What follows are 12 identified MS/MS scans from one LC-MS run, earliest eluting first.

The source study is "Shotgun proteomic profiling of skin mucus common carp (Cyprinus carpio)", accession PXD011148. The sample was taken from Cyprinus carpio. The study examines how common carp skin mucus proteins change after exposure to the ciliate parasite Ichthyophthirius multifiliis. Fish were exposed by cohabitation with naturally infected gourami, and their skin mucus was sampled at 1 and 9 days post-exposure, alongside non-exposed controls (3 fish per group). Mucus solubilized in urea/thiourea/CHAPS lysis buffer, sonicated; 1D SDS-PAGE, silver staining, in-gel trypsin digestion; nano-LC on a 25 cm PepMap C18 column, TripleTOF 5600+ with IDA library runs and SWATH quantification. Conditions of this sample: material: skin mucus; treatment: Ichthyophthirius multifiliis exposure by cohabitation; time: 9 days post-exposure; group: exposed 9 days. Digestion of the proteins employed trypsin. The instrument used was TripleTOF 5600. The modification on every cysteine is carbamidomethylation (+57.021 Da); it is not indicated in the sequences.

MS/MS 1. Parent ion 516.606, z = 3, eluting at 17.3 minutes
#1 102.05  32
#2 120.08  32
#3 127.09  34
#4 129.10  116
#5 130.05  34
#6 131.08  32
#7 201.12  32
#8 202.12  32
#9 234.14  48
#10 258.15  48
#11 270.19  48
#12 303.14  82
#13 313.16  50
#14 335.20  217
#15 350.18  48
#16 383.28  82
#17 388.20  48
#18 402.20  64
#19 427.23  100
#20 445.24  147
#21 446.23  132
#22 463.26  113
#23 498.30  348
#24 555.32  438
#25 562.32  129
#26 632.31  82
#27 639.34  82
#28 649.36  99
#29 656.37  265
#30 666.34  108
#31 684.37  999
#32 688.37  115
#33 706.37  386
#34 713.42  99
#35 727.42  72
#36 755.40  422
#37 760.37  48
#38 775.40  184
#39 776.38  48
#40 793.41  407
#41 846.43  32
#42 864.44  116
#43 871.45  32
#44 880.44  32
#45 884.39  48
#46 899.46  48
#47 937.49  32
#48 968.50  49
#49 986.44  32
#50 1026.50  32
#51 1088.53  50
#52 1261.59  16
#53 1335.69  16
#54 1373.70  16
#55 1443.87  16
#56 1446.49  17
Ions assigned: 234.14: y2 +SK; 335.20: y3 +T; 562.32: y5 +VQ; 649.36: y6 +S; 706.37: y7 +G; 793.41: y8 +S; 864.44: y9 +A; 270.19: b2 +RL; 383.28: b3 +L; 498.30: b4 +D; 555.32: b5 +G; 684.37: b6 +E; 755.40: b7 +A; 899.46: b9 +SG; 129.10: y1-H2O; 445.24: y4-H2O; 446.23: y4-NH3; 688.37: y7-H2O; 775.40: y8-H2O; 776.38: y8-NH3; 388.20: y8-H2O^2; 846.43: y9-H2O; 1261.59: y13-NH3; 1373.70: y14-H2O; 968.50: b10-H2O
Best hit: RLLDGEASGSVQTSK (prob. 99%)
PTMs: none
Residues whose order the peaks leave open: R1-L2, V11-Q12, S14-K15

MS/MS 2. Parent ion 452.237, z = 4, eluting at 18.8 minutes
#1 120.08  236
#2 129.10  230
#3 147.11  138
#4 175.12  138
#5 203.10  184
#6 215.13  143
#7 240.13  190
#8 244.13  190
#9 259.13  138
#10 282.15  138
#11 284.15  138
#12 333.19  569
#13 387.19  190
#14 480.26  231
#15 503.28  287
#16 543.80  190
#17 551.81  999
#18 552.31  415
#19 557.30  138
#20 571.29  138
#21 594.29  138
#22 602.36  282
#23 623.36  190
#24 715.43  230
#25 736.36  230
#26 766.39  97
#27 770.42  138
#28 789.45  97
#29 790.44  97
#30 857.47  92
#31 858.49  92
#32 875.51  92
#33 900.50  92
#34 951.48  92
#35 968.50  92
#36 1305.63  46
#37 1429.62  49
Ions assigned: 175.12: y1 +R; 333.19: y3 +SA; 480.26: y4 +F; 736.36: y8; 503.28: y10^2 +IR; 551.81: y11^2 +P; 571.29: b10^2; 120.08: immonium F
Best hit: TEKDTEPIRAAGGFSAR (prob. 90%)
PTMs: none
Protein's organism: Cyprinus carpio
Residues whose order the peaks leave open: T1-E6, I8-R9, A11-G13, S15-A16

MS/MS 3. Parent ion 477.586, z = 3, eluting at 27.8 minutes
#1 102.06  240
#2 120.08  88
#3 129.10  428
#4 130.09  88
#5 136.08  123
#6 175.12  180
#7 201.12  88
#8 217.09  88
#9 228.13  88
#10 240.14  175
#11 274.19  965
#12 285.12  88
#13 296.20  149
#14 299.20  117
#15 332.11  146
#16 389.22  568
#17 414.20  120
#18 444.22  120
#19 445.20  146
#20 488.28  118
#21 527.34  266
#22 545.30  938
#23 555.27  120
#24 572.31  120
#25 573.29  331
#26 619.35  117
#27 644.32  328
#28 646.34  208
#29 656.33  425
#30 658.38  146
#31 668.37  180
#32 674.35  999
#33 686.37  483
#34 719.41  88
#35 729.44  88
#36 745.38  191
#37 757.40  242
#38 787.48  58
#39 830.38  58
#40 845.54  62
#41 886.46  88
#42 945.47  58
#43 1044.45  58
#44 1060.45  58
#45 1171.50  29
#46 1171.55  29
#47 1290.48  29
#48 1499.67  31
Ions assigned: 175.12: y1 +R; 274.19: y2 +V; 389.22: y3 +D; 488.28: y4 +V; 545.30: y5 +G; 674.35: y6 +E; 745.38: y7 +A; 573.29: b5; 686.37: b6 +L; 757.40: b7 +A; 886.46: b8 +E; 656.33: y6-H2O; 1171.55: y11-H2O; 555.27: b5-H2O; 668.37: b6-H2O; 658.38: a6; 332.11: int. SED; 102.06: immonium E
Best hit: LKSEDLAEGVDVR (prob. 99%)
PTMs: none
Residues whose order the peaks leave open: L1-D5

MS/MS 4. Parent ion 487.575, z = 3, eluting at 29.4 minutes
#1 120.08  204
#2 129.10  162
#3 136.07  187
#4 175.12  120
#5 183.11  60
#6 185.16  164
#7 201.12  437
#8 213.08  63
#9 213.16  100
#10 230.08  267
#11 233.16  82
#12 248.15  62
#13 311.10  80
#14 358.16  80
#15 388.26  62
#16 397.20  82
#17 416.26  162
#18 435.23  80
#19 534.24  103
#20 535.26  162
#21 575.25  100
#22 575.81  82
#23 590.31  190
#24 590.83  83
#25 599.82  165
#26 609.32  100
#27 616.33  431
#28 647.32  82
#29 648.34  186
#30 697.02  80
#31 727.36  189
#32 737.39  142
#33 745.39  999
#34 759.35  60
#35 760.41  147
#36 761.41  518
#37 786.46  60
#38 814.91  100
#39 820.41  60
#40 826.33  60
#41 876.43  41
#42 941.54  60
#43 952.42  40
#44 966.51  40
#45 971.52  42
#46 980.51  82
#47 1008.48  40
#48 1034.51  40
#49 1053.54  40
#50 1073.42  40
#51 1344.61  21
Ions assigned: 388.26: y3 +LQK; 590.31: y5 +SD; 737.39: y6 +F; 980.51: y8 +DK; 575.81: y10^2 +VA; 311.10: b2 +YM[Oxidation]; 129.10: y1-H2O; 1034.51: y9-NH3; 120.08: immonium F; 136.07: immonium Y
Best hit: YM[Oxidation]VADKFSDLQK (prob. 90%)
PTMs: oxidation on M2
Residues whose order the peaks leave open: Y1-M2, V3-A4, D5-K6, S8-D9, L10-K12

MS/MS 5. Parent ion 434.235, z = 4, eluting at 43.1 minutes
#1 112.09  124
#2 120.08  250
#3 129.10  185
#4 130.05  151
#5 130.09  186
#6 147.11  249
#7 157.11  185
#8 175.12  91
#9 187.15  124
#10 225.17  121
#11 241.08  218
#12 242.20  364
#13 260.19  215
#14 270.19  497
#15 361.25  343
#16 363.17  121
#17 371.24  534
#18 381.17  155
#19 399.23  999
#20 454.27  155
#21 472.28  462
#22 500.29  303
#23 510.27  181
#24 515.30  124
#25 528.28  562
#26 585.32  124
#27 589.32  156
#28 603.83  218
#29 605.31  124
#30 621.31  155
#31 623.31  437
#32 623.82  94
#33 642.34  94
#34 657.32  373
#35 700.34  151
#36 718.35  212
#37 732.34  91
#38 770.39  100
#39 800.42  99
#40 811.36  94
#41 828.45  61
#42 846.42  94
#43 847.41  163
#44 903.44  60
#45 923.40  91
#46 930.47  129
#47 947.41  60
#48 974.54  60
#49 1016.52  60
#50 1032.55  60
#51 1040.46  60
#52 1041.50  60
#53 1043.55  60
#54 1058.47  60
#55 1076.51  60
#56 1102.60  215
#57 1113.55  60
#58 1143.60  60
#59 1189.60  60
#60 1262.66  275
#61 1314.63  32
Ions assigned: 147.11: y1 +K; 260.19: y2 +L; 361.25: y3 +T; 603.83: y10^2; 270.19: b2 +RL; 399.23: b3 +E; 528.28: b4 +E; 657.32: b5 +E; 623.31: b10^2; 129.10: y1-H2O; 472.28: y4-NH3; 1189.60: y10-NH3; 510.27: b4-H2O; 1113.55: b9-NH3; 242.20: a2; 371.24: a3; 112.09: immonium R-NH3; 120.08: immonium F
Best hit: RLEEELRGFDQTLK (prob. 99%)
PTMs: none
Residues whose order the peaks leave open: R1-L2, L6-D10

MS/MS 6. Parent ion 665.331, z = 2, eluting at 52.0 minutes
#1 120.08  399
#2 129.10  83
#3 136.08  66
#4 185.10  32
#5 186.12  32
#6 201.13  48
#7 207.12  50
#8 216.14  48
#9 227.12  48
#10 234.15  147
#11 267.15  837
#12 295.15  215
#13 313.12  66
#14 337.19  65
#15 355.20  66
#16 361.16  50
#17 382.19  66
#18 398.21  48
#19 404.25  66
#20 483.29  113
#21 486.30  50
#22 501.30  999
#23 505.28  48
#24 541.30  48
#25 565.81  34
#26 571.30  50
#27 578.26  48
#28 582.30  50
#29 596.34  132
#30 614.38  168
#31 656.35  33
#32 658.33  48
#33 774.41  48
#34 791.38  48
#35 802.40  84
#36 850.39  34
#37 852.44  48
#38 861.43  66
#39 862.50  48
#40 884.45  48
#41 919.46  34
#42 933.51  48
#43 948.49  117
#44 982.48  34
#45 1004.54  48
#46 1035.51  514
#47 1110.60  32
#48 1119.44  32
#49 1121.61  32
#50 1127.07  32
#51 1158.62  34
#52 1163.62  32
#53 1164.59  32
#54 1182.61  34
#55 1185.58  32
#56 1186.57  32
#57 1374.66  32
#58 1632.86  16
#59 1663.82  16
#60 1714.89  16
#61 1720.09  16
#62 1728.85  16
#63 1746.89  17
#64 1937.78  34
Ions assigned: 234.15: y2 +SK; 404.25: y4 +GI; 501.30: y5 +P; 614.38: y6 +I; 774.41: y7 +C; 948.49: y9 +SS; 1035.51: y10 +S; 295.15: b2 +FF; 129.10: y1-H2O; 216.14: y2-H2O; 483.29: y5-H2O; 1164.59: y11-H2O; 267.15: a2; 355.20: int. PGIS; 361.16: int. SCI; 120.08: immonium F
Best hit: FFSSSCIPGISK (prob. 99%)
PTMs: only the fixed ones
Residues whose order the peaks leave open: G9-I10, S11-K12

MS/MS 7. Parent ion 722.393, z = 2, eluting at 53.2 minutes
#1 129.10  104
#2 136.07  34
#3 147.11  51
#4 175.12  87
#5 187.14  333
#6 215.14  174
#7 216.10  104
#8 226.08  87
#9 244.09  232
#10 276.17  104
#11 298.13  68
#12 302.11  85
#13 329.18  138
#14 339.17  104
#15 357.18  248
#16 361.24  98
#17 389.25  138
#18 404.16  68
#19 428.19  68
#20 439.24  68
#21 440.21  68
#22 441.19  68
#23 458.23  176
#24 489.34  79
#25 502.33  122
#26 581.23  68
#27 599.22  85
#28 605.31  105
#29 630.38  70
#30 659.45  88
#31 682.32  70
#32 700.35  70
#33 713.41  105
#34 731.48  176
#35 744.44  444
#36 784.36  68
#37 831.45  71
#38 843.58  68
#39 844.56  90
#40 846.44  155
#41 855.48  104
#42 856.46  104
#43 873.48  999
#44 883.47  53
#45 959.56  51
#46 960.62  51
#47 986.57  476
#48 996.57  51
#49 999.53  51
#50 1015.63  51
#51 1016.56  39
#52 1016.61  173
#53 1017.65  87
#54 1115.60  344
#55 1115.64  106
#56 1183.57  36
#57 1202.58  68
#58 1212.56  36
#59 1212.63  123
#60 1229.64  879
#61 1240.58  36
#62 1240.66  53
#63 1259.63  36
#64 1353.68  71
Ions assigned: 175.12: y1 +R; 276.17: y2 +T; 389.25: y3 +L; 502.33: y4 +I; 630.38: y5 +Q; 744.44: y6 +N; 873.48: y7 +E; 986.57: y8 +I; 1115.60: y9 +E; 1229.64: y10 +N; 215.14: b2 +TI; 329.18: b3 +N; 458.23: b4 +E; 700.35: b6 +IE; 855.48: y7-H2O; 856.46: y7-NH3; 1212.63: y10-NH3; 440.21: b4-H2O; 441.19: b4-NH3; 187.14: a2; 216.10: int. NE-CO; 226.08: int. NE-H2O; 244.09: int. NE
Best hit: TINEIENQILTR (prob. 99%)
PTMs: none
Residues whose order the peaks leave open: T1-I2

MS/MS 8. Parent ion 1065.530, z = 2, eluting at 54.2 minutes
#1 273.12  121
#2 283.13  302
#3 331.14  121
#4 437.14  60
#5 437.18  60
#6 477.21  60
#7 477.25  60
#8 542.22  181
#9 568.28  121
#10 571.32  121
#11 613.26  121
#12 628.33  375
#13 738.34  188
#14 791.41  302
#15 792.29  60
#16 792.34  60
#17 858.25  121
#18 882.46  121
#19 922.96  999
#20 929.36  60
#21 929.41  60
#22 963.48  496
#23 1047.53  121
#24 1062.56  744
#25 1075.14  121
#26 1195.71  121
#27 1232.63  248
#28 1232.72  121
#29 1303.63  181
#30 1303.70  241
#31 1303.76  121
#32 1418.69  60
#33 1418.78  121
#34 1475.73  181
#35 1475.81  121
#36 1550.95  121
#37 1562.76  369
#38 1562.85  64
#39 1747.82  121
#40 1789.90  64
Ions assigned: 571.32: y5; 628.33: y6 +G; 791.41: y7 +Y; 963.48: y9 +TA; 1062.56: y10 +V; 1303.70: y13 +AGL; 1418.69: y14 +D; 1475.73: y15 +G; 1562.76: y16 +S; 1747.82: y18 +GQ; 922.96: y19^2 +P; 568.28: b6; 542.22: int. PGQSGD
Best hit: VGEPGQSGDAGLVTAYGPGLER (prob. 90%)
PTMs: none
Residues whose order the peaks leave open: V1-E3, G5-Q6, A10-L12, T14-A15, P18-R22

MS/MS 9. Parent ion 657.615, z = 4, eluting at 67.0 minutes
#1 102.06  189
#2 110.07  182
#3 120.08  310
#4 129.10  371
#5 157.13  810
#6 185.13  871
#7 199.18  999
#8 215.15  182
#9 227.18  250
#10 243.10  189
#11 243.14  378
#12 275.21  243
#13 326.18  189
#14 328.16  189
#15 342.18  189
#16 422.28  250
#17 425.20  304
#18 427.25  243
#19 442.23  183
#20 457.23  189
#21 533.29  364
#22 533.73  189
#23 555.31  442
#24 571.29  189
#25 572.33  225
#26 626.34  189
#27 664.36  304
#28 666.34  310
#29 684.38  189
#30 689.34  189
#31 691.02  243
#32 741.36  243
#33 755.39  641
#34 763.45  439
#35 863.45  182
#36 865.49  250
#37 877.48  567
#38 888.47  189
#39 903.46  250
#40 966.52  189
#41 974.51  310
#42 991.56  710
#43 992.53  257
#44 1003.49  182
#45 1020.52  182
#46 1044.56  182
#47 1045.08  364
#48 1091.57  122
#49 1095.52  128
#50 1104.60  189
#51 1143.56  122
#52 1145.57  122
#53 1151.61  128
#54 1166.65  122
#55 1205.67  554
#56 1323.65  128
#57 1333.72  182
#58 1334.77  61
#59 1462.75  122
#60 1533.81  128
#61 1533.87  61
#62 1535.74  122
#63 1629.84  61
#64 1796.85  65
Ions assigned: 275.21: y2 +KK; 422.28: y3 +F; 763.45: y6 +VNQ; 877.48: y7 +N; 1104.60: y9 +LN; 1205.67: y10 +T; 1333.72: y11 +Q; 1462.75: y12 +E; 1533.81: y13 +A; 888.47: y15^2 +EL; 664.36: y17^3 +SK; 1044.56: y18^2 +P; 185.13: b2 +AL; 129.10: y1-H2O; 974.51: y8-NH3; 1629.84: y14-NH3; 157.13: a2; 120.08: immonium F
Best hit: ALIIEPSKELAEQTLNNVNQFKK (prob. 98%)
PTMs: none
Residues whose order the peaks leave open: A1-L2, I3-E5, S7-K8, E9-L10, L15-N16, V18-Q20

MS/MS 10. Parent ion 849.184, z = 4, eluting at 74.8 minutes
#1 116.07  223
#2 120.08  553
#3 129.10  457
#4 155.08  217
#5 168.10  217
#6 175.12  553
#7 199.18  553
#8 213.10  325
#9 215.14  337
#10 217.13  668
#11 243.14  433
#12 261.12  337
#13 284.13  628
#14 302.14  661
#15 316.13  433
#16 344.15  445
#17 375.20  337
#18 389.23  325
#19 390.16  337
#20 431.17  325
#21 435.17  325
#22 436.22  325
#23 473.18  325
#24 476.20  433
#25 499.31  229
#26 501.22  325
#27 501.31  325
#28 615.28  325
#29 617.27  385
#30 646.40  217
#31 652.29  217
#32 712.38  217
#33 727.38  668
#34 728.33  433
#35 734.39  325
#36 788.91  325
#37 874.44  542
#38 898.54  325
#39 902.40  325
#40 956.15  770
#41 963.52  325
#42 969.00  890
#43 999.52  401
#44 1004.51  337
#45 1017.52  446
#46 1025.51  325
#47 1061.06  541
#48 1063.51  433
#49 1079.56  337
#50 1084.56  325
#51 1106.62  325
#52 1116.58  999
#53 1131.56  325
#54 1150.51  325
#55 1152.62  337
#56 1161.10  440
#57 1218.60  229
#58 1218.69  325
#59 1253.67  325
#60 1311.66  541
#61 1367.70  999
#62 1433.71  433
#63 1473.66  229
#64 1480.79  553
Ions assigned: 175.12: y1 +R; 727.38: y6; 874.44: y7 +F; 1116.58: y9 +NK; 1253.67: y10 +H; 1367.70: y11 +N; 1480.79: y12 +L; 969.00: y16^2; 1061.06: y18^2 +AI; 1161.10: y20^2 +AE; 1218.60: y21^2 +D; 1311.66: y23^2 +GE; 1433.71: y25^2 +PF; 956.15: y25^3; 243.14: y4-H2O^2; 788.91: y13-NH3^2; 199.18: a2; 120.08: immonium F
Best hit: LIETAPFGEDAEAISQQILNHNKFHSSIQR (prob. 90%)
PTMs: none
Residues whose order the peaks leave open: L1-A5, P6-F7, G8-E9, A11-E12, A13-I14, S15-I18, N22-K23, H25-Q29

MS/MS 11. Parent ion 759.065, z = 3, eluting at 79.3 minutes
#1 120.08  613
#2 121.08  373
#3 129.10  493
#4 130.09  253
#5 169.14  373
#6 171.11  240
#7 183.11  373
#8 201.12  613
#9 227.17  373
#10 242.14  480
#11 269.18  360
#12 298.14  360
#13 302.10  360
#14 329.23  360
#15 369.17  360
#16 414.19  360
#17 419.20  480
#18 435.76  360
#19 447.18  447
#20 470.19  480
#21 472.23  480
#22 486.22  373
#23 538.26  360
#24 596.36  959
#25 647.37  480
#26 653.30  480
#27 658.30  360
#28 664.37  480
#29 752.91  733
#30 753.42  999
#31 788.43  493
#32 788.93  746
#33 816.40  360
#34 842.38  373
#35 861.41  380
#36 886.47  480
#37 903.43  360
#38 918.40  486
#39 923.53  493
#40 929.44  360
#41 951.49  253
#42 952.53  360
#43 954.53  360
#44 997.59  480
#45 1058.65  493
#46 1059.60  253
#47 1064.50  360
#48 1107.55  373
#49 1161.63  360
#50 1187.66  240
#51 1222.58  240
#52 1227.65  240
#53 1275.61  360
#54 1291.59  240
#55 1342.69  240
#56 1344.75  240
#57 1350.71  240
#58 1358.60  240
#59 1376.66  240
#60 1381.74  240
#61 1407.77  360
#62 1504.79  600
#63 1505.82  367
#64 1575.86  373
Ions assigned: 1058.65: y9; 1187.66: y10 +E; 1350.71: y11 +Y; 1407.77: y12 +G; 1504.79: y13 +P; 752.91: y13^2; 1575.86: y14 +A; 788.43: y14^2; 130.09: y1-NH3; 329.23: y3-H2O; 298.14: b3-H2O; 470.19: b5-H2O; 201.12: a2
Best hit: EVSDGIVAPGYEEEALRILSK (prob. 90%)
PTMs: none
Residues whose order the peaks leave open: E1-V7, E13-K21

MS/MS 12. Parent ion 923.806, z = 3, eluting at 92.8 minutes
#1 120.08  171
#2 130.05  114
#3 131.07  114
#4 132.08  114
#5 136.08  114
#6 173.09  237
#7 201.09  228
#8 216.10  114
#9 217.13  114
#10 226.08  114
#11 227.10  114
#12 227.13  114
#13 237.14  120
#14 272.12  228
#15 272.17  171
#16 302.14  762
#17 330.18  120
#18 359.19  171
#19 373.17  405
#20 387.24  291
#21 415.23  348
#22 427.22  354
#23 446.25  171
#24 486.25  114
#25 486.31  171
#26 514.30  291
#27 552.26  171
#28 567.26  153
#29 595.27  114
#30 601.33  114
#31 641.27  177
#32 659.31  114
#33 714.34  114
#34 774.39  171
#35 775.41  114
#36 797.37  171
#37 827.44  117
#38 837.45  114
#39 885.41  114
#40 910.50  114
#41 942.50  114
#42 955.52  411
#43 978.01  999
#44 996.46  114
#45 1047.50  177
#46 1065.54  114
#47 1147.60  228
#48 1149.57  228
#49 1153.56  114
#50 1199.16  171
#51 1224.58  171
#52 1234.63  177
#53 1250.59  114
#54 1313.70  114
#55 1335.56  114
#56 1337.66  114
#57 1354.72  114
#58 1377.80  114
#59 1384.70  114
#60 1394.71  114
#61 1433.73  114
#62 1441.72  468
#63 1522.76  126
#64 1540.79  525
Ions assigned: 446.25: y4; 955.52: y8; 1354.72: y12; 1441.72: y13 +S; 1540.79: y14 +V; 827.44: y15^2 +I; 978.01: y18^2 +PFG; 1149.57: y21^2 +DDI; 1234.63: y23^2 +AV; 173.09: b2 +TA; 373.17: b4 +EA; 1337.66: y12-NH3; 1522.76: y14-H2O; 797.37: b8-H2O; 1153.56: b22-H2O^2; 272.12: int. AEA; 415.23: int. IPFG; 514.30: int. PFGIV; 601.33: int. PFGIVS; 120.08: immonium F
Best hit: TAEAVDDIPFGIVSNDAVFSKFEVAK (prob. 90%)
PTMs: none
Residues whose order the peaks leave open: T1-A2, D6-I8, P9-G11, N15-V18, F19-F22, E23-K26